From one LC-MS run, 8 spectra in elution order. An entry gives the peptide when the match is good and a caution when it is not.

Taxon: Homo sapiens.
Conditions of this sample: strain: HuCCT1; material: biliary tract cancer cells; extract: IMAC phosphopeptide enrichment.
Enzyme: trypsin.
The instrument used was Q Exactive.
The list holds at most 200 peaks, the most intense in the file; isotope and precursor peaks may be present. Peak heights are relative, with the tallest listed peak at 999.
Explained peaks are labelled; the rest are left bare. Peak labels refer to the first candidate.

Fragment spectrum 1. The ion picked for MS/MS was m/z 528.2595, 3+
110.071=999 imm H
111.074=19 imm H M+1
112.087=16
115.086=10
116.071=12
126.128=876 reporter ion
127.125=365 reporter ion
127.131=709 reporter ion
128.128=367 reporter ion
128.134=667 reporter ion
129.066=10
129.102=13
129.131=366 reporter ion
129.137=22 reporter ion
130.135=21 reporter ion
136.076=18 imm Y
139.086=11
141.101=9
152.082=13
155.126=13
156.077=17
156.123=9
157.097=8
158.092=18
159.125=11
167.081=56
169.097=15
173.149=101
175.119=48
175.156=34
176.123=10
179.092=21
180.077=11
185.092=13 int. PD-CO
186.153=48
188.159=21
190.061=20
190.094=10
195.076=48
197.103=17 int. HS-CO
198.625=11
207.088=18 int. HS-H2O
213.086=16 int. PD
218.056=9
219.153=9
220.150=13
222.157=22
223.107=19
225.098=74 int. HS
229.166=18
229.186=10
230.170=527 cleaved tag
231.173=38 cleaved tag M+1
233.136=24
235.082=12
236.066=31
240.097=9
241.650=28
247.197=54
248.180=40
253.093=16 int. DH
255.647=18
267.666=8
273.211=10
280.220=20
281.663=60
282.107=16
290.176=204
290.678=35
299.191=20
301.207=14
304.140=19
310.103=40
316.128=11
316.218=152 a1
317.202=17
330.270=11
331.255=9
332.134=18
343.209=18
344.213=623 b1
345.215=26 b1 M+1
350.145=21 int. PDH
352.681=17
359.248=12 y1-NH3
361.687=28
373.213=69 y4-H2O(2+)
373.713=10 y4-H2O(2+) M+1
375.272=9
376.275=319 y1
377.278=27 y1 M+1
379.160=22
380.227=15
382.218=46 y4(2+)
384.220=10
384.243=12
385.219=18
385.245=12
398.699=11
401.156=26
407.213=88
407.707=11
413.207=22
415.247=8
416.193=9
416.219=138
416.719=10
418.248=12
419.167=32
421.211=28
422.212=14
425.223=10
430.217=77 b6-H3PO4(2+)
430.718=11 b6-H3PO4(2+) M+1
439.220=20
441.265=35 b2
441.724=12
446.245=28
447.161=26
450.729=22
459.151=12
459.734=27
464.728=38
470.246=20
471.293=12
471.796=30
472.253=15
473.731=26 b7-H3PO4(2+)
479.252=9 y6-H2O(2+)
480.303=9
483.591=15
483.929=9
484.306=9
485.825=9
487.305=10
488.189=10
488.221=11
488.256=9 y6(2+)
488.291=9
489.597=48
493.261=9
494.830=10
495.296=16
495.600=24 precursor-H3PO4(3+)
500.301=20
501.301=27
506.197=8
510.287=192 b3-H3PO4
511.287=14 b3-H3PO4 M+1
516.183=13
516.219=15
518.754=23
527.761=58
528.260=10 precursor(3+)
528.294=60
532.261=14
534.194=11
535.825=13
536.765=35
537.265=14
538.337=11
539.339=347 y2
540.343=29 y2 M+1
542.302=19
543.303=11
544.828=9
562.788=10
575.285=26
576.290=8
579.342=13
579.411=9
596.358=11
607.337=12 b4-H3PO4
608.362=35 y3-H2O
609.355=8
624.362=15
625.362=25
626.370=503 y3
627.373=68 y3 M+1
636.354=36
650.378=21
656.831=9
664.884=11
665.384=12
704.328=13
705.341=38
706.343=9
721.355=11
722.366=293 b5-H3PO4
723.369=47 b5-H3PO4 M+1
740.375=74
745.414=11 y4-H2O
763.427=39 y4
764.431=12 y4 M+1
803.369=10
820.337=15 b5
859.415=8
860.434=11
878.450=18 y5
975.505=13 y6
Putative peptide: [TMT6plex]-NPS[Phospho]PDHSYK[TMT6plex]
Reliability: high, 99%

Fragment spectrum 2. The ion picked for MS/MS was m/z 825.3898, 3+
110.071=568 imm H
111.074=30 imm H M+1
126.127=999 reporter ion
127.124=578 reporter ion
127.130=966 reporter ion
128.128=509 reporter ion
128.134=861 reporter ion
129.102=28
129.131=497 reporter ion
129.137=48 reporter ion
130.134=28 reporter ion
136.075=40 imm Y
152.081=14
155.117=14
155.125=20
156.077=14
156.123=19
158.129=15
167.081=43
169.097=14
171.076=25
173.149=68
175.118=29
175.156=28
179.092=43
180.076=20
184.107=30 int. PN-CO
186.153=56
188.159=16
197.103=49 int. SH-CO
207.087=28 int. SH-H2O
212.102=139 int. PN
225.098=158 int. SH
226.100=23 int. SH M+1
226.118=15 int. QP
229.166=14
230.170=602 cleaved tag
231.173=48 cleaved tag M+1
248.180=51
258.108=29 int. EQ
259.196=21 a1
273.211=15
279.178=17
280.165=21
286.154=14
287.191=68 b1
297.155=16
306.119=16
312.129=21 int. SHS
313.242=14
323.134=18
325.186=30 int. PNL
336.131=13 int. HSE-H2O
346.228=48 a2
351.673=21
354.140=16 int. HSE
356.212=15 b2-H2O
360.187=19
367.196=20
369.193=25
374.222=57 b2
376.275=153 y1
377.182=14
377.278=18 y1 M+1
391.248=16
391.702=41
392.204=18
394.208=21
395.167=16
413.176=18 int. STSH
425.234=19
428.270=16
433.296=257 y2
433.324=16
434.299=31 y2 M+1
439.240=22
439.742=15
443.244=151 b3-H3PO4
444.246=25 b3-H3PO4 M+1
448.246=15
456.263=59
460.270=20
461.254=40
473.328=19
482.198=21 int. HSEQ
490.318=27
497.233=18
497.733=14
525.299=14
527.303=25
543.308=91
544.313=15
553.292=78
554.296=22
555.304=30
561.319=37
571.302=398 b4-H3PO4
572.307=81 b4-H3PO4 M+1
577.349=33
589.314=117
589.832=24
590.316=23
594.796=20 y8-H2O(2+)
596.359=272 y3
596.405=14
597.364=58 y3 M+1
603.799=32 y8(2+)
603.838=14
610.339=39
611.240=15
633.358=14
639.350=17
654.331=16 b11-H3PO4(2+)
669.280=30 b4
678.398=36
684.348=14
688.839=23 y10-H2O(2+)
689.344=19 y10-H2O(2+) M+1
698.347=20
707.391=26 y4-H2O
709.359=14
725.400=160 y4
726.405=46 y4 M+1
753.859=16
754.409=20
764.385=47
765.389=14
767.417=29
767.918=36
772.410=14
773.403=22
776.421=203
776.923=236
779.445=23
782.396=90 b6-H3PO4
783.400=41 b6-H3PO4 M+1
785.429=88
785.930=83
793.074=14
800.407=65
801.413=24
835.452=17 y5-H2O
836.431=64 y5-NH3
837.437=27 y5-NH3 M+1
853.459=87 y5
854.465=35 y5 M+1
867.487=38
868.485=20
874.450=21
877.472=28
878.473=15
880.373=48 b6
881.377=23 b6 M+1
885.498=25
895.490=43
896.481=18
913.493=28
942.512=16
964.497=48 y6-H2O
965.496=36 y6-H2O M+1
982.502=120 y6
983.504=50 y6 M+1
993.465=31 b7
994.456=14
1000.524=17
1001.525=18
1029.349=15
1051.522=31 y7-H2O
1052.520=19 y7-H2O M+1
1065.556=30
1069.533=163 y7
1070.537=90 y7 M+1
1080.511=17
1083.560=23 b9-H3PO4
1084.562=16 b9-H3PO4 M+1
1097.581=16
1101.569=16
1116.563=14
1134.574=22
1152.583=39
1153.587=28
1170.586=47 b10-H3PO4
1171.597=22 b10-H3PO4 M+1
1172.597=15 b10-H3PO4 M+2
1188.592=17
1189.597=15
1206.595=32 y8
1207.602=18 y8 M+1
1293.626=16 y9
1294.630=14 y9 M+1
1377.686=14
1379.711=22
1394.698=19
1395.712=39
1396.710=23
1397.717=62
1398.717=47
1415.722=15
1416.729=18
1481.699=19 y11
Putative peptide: [TMT6plex]-GSS[Phospho]QPNLSTSHSEQEYGK[TMT6plex]
Reliability: fairly high, 90%

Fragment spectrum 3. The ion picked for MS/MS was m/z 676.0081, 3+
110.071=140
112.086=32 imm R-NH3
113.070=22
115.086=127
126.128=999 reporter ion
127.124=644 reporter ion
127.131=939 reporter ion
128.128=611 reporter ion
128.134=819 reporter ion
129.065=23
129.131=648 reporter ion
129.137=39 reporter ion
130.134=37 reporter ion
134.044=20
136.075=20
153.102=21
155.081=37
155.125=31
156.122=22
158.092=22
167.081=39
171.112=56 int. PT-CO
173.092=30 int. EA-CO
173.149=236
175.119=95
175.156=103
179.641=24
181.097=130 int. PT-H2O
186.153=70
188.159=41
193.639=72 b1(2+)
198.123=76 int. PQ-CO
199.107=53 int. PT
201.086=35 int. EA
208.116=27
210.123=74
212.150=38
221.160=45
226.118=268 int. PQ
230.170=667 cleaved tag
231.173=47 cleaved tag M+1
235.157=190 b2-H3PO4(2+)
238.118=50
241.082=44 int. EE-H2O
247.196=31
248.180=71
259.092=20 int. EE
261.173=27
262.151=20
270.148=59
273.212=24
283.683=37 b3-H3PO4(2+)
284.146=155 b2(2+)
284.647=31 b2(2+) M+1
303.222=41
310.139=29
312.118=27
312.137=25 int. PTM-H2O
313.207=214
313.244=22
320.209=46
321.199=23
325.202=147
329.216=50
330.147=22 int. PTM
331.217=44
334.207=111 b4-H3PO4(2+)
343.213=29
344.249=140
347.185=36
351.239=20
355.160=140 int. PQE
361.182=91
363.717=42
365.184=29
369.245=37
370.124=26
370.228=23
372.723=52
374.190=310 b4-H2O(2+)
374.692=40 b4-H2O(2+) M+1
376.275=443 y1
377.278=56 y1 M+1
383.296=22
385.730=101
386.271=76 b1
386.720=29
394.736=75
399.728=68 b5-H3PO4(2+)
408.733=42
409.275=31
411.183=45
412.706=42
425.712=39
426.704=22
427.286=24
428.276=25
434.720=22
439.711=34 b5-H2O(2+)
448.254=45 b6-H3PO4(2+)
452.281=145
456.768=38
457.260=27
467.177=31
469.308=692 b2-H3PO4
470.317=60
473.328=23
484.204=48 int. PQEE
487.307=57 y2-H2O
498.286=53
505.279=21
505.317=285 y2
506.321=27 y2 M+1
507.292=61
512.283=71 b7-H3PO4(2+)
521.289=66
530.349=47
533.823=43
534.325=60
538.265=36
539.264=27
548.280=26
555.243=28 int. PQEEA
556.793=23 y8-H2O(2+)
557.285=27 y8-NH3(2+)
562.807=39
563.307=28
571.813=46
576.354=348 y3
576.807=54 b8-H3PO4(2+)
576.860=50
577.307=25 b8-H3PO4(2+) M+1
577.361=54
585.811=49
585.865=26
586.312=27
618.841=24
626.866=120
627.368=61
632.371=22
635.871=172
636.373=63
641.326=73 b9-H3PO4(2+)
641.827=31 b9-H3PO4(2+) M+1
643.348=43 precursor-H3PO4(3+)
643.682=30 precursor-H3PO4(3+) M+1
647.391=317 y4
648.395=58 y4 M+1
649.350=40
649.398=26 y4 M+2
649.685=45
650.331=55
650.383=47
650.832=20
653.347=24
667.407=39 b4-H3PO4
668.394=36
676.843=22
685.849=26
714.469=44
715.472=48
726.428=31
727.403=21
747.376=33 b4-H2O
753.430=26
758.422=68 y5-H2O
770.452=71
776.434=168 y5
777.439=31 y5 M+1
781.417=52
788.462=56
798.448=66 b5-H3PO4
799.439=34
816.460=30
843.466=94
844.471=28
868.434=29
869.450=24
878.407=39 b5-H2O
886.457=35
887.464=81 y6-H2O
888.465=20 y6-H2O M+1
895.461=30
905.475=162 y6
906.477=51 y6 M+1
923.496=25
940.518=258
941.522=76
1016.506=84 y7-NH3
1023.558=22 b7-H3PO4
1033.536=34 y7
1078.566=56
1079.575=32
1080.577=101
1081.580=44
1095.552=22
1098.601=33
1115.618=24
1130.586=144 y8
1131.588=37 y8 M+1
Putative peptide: [TMT6plex]-RT[Phospho]PTMPQEEAAEK[TMT6plex]
Reliability: high, 99%

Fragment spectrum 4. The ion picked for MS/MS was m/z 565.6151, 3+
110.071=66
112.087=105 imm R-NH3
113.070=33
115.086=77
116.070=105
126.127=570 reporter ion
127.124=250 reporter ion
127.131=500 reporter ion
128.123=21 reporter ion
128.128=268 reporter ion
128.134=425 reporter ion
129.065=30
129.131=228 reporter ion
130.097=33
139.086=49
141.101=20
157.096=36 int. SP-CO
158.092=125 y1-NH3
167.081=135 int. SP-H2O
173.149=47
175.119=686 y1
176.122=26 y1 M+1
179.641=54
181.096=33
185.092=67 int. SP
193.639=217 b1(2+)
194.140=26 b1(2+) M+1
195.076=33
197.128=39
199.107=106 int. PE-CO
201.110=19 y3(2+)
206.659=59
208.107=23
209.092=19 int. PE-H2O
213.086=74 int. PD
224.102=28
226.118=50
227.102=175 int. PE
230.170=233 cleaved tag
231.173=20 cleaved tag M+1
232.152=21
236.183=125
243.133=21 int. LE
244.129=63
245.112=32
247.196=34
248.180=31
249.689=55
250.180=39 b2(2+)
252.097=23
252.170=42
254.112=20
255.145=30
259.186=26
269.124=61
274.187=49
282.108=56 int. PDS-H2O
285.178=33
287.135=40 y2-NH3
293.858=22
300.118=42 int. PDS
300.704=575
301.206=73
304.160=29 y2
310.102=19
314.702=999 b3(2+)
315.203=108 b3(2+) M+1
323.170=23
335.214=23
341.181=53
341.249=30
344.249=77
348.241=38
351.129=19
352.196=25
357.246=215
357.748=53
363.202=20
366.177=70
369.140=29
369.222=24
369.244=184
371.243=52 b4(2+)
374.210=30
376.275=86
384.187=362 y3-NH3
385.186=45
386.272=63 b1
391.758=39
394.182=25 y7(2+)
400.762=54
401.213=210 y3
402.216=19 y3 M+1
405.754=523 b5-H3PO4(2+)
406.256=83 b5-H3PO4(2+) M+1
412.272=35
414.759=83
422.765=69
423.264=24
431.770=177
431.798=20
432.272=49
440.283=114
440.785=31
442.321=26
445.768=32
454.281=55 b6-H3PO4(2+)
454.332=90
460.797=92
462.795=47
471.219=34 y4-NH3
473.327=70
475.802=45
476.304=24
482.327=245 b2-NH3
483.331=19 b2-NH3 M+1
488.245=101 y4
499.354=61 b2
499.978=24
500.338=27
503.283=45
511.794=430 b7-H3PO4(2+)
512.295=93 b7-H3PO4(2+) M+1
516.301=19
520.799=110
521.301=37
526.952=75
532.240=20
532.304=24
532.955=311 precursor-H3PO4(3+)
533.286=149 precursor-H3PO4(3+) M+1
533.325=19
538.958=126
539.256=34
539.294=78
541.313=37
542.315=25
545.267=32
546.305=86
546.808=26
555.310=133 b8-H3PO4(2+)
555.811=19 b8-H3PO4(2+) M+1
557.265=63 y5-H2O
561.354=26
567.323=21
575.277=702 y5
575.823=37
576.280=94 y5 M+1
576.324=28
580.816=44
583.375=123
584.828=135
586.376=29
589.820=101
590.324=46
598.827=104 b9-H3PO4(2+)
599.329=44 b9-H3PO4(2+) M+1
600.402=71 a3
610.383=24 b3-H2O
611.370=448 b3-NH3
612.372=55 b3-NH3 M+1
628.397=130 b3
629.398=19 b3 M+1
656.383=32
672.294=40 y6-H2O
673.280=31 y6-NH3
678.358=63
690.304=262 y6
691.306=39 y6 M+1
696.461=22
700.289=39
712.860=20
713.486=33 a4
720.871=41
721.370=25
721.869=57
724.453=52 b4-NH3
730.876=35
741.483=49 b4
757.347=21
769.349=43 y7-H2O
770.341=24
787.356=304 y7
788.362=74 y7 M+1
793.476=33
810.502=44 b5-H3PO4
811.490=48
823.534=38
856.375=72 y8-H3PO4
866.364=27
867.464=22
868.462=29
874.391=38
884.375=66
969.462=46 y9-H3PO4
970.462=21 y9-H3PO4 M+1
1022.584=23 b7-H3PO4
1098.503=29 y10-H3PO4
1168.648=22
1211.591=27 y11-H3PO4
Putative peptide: [TMT6plex]-RLEIS[Phospho]PDSSPER
Reliability: high, 99%

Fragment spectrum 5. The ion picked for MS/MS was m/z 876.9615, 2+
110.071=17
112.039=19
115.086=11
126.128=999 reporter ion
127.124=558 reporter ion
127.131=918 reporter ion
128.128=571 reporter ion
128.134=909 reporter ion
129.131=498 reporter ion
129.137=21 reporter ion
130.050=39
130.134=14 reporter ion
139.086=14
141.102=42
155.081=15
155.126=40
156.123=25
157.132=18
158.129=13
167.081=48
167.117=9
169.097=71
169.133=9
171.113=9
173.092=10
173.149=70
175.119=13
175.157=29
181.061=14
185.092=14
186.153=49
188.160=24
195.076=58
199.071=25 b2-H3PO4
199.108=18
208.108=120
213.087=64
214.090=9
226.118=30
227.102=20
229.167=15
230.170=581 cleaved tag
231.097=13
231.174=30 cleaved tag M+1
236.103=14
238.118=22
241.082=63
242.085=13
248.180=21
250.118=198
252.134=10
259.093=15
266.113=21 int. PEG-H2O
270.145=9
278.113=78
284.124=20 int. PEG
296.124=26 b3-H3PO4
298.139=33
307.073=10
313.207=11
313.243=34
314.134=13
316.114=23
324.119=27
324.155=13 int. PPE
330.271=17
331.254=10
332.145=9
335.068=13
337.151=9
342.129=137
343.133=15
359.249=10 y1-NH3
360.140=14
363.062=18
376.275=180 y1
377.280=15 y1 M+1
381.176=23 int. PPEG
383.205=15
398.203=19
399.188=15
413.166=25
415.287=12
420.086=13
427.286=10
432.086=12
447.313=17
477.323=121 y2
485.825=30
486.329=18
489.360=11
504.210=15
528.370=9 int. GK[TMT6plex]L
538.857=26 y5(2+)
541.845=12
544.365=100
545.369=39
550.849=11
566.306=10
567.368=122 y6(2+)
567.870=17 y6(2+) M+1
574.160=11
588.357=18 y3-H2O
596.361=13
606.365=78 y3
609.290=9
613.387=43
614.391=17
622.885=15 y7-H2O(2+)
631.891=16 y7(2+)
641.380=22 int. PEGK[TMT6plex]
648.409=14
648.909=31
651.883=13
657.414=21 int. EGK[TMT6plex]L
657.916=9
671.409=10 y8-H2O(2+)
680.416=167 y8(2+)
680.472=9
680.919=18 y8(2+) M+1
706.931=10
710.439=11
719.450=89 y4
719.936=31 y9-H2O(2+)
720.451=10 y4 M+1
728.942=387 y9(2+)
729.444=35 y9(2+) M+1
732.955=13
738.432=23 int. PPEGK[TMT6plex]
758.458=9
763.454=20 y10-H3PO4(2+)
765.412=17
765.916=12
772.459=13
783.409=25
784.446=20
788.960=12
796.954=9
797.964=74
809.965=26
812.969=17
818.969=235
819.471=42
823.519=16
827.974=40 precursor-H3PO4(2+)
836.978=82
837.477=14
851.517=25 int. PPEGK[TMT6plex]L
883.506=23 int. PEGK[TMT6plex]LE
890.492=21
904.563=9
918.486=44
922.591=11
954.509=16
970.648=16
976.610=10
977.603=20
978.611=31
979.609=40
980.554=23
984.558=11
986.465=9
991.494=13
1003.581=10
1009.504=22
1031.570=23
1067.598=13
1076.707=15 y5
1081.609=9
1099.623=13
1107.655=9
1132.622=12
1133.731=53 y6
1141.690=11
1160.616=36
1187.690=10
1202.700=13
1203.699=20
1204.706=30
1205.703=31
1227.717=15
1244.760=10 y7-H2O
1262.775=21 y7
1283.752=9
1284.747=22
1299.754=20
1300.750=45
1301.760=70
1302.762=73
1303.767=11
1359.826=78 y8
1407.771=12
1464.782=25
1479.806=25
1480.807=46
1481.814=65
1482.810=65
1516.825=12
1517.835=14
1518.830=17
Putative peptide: [Acetyl]-SS[Phospho]PPEGK[TMT6plex]LETK[TMT6plex]
Reliability: fairly high, 95%

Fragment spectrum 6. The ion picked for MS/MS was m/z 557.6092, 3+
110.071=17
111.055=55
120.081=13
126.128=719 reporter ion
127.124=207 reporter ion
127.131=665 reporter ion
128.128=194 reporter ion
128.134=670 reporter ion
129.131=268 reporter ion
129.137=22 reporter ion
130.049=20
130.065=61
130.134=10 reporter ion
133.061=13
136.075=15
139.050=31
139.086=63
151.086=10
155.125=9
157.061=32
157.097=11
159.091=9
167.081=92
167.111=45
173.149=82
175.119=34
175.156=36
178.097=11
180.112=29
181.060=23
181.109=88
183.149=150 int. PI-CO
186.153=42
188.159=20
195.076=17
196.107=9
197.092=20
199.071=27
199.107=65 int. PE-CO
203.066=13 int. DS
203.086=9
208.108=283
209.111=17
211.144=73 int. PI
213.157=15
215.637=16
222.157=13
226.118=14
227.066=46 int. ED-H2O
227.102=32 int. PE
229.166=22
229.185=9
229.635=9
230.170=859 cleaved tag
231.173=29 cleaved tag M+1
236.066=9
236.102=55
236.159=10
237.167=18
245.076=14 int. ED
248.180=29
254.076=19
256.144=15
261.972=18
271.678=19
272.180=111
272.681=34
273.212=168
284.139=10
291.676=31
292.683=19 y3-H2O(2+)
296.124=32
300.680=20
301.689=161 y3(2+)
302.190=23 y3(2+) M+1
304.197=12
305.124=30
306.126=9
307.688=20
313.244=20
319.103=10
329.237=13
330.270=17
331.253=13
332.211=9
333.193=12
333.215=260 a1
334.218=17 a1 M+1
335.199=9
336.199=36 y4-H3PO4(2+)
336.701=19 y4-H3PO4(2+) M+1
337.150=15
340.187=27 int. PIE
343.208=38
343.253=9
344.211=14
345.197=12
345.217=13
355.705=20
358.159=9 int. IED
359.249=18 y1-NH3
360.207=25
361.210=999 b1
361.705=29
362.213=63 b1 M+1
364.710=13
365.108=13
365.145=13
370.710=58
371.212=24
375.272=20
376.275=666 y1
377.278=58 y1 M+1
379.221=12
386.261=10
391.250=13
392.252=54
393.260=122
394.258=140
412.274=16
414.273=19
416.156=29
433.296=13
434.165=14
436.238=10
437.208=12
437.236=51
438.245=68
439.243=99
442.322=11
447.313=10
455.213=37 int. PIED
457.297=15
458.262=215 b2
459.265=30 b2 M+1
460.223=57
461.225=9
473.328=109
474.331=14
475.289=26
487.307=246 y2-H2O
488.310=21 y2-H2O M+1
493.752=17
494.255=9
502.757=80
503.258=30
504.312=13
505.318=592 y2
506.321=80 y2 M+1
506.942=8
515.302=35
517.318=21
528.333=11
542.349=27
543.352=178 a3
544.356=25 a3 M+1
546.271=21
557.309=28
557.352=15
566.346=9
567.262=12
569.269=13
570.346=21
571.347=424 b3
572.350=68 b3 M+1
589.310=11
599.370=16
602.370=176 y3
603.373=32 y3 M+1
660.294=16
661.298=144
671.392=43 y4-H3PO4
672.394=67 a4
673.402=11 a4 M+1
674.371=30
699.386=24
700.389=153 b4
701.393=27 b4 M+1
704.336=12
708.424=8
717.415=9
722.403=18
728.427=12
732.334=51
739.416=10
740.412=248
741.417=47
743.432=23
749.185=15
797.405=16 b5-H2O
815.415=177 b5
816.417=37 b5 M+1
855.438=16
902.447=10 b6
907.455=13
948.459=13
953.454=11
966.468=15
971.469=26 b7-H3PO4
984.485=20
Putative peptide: [TMT6plex]-MPIEDSS[Phospho]PEK[TMT6plex]
Reliability: fairly high, 95%

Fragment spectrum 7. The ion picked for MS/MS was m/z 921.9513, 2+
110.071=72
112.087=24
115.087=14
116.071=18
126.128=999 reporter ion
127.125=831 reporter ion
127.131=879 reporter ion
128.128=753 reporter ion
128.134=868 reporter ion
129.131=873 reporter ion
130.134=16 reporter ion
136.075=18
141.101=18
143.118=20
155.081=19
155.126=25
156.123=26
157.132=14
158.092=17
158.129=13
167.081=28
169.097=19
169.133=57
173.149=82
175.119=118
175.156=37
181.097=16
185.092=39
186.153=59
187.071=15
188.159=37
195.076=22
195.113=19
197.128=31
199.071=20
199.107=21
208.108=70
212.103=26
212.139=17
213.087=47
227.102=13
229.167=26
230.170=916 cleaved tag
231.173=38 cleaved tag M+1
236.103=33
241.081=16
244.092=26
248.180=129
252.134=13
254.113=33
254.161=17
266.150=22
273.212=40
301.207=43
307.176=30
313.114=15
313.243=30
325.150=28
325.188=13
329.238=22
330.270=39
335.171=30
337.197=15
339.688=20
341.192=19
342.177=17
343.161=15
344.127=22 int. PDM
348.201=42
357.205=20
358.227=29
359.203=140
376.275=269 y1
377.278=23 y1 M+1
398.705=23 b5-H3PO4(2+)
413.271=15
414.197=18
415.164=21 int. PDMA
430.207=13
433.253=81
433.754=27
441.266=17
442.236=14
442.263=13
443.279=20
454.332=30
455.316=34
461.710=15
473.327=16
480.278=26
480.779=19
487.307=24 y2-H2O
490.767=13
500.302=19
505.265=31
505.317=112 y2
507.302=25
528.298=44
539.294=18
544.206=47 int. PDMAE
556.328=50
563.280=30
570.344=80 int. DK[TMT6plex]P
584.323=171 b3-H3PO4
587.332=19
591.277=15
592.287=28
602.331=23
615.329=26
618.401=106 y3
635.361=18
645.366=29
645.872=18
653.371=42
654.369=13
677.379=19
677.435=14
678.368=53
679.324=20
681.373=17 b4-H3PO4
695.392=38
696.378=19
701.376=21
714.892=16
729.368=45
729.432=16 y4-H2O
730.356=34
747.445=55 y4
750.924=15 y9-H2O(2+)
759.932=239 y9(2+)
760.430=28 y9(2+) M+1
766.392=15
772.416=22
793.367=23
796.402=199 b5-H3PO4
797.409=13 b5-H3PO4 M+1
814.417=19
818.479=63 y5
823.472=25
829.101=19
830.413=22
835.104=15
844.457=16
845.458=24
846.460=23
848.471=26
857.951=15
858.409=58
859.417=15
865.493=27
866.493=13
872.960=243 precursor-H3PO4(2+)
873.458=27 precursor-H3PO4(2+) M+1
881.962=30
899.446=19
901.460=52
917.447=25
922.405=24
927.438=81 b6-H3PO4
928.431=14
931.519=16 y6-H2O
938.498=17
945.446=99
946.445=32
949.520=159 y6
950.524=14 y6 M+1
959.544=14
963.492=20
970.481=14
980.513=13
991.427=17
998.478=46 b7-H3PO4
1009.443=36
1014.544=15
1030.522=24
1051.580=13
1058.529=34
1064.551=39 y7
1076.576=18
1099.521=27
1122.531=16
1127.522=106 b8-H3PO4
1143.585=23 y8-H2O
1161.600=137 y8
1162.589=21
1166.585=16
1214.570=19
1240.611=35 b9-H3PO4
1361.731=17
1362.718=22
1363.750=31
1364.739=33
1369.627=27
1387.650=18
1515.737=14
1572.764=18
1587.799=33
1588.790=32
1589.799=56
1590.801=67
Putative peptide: [Acetyl]-S[Phospho]DK[TMT6plex]PDMAEIEK[TMT6plex]
Reliability: high, 99%

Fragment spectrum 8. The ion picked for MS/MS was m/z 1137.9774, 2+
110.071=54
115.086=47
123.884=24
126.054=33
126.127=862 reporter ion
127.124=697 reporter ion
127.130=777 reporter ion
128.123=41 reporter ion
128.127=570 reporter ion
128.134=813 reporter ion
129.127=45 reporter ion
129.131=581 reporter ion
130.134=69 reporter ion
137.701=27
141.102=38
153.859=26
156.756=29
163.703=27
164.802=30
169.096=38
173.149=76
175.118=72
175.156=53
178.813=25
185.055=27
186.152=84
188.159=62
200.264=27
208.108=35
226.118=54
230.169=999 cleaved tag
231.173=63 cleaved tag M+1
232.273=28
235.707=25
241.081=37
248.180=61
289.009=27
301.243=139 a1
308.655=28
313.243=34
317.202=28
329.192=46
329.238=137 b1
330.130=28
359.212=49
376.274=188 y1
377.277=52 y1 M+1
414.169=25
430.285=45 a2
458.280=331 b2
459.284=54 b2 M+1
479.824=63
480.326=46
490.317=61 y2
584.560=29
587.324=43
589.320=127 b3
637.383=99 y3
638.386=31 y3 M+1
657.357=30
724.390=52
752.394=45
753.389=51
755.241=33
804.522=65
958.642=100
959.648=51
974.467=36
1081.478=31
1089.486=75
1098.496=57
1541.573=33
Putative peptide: [TMT6plex]-VEMYS[Phospho]GSDDDDDFNK[TMT6plex]
Reliability: low, 50%
Could also be: [TMT6plex]-VEMYSGS[Phospho]DDDDDFNK[TMT6plex] (low, 40%); [TMT6plex]-VEMY[Phospho]SGSDDDDDFNK[TMT6plex] (very low, 5%)
The fragments leave the site open.